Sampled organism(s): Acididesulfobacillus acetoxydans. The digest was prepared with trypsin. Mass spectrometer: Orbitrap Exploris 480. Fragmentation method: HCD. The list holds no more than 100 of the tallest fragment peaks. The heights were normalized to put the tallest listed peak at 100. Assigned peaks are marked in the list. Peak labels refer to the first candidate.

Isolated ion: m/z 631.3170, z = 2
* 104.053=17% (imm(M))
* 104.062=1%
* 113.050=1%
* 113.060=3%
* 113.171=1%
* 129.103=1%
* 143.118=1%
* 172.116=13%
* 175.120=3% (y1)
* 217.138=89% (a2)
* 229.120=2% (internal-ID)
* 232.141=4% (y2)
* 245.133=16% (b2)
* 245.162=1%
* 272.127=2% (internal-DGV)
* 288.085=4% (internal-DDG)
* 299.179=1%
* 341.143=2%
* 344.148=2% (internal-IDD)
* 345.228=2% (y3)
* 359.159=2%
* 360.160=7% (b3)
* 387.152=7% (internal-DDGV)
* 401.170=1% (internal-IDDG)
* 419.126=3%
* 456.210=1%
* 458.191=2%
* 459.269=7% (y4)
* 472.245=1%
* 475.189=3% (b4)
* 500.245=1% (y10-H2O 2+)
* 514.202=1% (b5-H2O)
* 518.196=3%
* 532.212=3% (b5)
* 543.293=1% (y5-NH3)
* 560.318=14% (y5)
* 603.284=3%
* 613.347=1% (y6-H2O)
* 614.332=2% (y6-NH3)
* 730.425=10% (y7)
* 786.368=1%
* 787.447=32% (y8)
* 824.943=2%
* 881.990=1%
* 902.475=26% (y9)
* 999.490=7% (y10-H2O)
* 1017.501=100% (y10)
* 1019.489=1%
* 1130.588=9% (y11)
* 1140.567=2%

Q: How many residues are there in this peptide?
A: 12 residues in total.

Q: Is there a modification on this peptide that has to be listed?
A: No modification to report.

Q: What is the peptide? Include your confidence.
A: MIDDGVATNLGR
Match probability: 99%

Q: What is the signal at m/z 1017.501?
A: The annotation at m/z 1017.501 is y10, which stands for the last 10 residues (DDGVATNLGR), charge 1+.

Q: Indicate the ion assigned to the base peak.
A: m/z 1017.501 is assigned as y10, that is, the last 10 residues (DDGVATNLGR), charge 1+.

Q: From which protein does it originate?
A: Bacterial extracellular solute-binding protein (DEACI_1310, A0A8S0XVX2), residues 250 to 261.

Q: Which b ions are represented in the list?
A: b2, b3, b4 and b5.